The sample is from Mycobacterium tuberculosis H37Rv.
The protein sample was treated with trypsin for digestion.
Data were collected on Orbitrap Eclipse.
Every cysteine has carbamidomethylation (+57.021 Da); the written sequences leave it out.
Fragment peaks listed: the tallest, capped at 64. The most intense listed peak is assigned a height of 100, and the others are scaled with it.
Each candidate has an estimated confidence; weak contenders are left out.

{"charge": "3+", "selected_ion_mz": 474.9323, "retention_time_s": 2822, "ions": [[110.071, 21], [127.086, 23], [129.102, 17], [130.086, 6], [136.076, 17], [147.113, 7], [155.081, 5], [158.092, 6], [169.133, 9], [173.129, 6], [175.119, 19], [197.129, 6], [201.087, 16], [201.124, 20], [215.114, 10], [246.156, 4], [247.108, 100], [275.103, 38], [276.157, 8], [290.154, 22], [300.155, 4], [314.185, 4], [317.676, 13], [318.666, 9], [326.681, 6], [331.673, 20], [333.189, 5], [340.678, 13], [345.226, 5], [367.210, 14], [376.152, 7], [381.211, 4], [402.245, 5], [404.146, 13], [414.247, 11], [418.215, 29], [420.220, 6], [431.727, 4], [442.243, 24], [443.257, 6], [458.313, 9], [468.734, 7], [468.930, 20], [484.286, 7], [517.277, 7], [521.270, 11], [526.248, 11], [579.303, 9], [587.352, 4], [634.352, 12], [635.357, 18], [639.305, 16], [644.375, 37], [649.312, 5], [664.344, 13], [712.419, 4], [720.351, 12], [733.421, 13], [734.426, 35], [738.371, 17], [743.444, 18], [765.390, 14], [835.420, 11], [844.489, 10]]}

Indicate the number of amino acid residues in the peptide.
Peptide length = 13 residues.

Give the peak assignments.
175.119 = y1 +R; 246.156 = y2 +A; 345.226 = y3 +V; 458.313 = y4 +L; 587.352 = y5 +E; 644.375 = y6 +G; 743.444 = y7 +V; 844.489 = y8 +T; 442.243 = b4; 579.303 = b5 +H; 290.154 = b5++; 340.678 = b6++ +T; 158.092 = y1-NH3; 331.673 = b6-H2O++; 381.211 = b7-H2O++; 414.247 = a4; 468.930 = precursor-H2O+++; 300.155 = int GEL; 110.071 = imm(H)

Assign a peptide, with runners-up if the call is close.
REGVHTVGELVAR
Estimated probability: 99%
Further peaks fit a co-eluting peptide: SPTFDVQR/2 at m/z 475.24, with 402.245 = y3; 517.277 = y4; 664.344 = y5; 765.390 = y6